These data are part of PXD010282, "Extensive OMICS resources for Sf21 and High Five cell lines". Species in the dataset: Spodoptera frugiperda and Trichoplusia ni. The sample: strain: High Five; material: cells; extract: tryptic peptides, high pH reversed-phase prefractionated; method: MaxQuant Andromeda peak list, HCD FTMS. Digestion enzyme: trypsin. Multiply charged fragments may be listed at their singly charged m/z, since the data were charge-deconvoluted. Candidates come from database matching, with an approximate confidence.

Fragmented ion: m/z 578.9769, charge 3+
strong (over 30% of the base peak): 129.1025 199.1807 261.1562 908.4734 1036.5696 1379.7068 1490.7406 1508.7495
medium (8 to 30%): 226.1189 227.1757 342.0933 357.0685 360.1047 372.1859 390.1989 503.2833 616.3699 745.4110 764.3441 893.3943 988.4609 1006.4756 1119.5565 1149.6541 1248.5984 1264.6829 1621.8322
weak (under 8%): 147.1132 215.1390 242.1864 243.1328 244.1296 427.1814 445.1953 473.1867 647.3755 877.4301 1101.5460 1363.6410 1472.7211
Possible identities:
1. LIEN(deam)DLKYEIIENK (probable)
Modifications: deamidation on N4; Precursor error: +0.1 ppm; Matched intensity: 87%; Backbone bonds with an ion: 13 of 13; Taxon: Trichoplusia ni; Measured neutral mass: 1733.909 Da
Peak assignments:
- y1-H2O, 129.1025
- y1, 147.1132
- a2, 199.1807
- internal-IE-CO, 215.1390
- b2, 227.1757
- internal-LK, 242.1864
- internal-IE, 243.1328
- y2-NH3, 244.1296
- y2, 261.1562
- internal-EN(deam)D-H2O, 342.0933
- internal-EN(deam)D, 360.1047
- y3-H2O, 372.1859
- y3, 390.1989
- internal-IEN(deam)D, 473.1867
- y4, 503.2833
- y5, 616.3699
- y6, 745.4110
- y7, 908.4734
- y8, 1036.5696
- b9-H2O, 1101.5460
- b9, 1119.5565
- y9, 1149.6541
- y10, 1264.6829
- y11, 1379.7068
- y12-H2O, 1490.7406
- y12, 1508.7495
- y13, 1621.8322